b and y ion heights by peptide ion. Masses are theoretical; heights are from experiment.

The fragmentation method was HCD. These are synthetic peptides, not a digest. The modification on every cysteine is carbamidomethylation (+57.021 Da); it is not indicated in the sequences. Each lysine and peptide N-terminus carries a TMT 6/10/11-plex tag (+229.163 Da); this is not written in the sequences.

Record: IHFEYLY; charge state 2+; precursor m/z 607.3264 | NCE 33
182.081	60	y1
295.165	80	y2
343.254	60	b1
378.716	999	b4^2
460.247	460	b5^2
480.313	290	b2
516.789	20	b6^2
627.382	60	b3
756.424	260	b4
919.488	110	b5

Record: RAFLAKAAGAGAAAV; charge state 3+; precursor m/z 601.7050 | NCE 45
118.086	360	y1
189.123	270	y2
193.639	30	b1^2
302.692	20	b3^2
386.271	90	b1
457.308	30	b2
573.382	150	b6^2
604.377	20	b3
608.900	130	b7^2
644.419	170	b8^2
672.929	420	b9^2
708.448	340	b10^2
717.461	30	b4
736.959	999	b11^2
772.477	260	b12^2
788.498	40	b5
807.996	50	b13^2

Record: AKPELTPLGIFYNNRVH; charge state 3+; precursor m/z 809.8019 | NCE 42
156.077	539	y1
255.145	70	y2
301.207	270	b1
329.736	160	b2^2
378.263	30	b3^2
411.246	30	y3
442.784	999	b4^2
475.236	10	y7^2
499.326	300	b5^2
525.289	50	y4
549.850	270	b6^2
598.376	50	b7^2
639.332	60	y5
654.918	50	b8^2
658.465	180	b2
683.429	110	b9^2
739.971	20	b10^2
755.518	10	b3
802.395	90	y6
813.505	20	b11^2
884.561	100	b4
949.464	110	y7
997.645	60	b5
1062.548	20	y8
1098.692	40	b6
1119.569	90	y9
1232.653	40	y10
1329.706	90	y11

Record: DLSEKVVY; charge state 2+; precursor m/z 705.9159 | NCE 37
345.197	709	b1
458.281	270	b2
516.310	849	b5^2
545.313	240	b3
565.845	999	b6^2
615.379	709	b7^2
674.356	450	b4
737.476	230	y4
866.518	90	y5
953.551	210	y6
1031.614	40	b5
1066.635	220	y7

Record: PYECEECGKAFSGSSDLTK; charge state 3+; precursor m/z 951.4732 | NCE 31
376.276	304	y1
477.323	174	y2
490.286	87	b2
590.407	565	y3
619.329	130	b3
799.961	43	y11^2
806.381	348	b9^2
828.472	87	y12^2
841.900	478	b10^2
879.498	87	y6
908.487	217	y13^2
915.434	565	b11^2
936.520	261	y7
958.950	261	b12^2
973.009	174	y14^2
987.461	87	b13^2
1023.552	261	y8
1030.977	87	b14^2
1037.445	174	b6
1074.493	87	b15^2
1117.545	304	y16^2
1132.006	999	b16^2
1170.620	174	y9
1182.067	130	y17^2
1188.548	130	b17^2
1197.475	43	b7
1239.072	87	b18^2
1241.657	217	y10
1263.598	130	y18^2

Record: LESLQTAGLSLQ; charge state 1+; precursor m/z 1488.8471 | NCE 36
147.076	50	y1
260.160	30	y2
343.254	320	b1
472.297	659	b2
559.329	899	b3
672.413	639	b4
800.472	999	b5
901.519	539	b6
972.556	360	b7
1029.578	709	b8
1142.662	220	b9
1229.694	120	b10
1342.778	20	b11

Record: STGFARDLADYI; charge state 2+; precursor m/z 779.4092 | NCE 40
132.102	20	y1
295.165	80	y2
317.202	130	b1
418.250	60	b2
425.243	70	b6^2
475.271	120	b3
482.756	390	b7^2
539.298	70	b8^2
574.817	120	b9^2
622.340	280	b4
632.330	999	b10^2
693.377	160	b5
713.862	50	b11^2
865.441	10	y7
936.479	20	y8
964.505	20	b7
1140.568	30	y10
1241.616	40	y11
1263.653	20	b10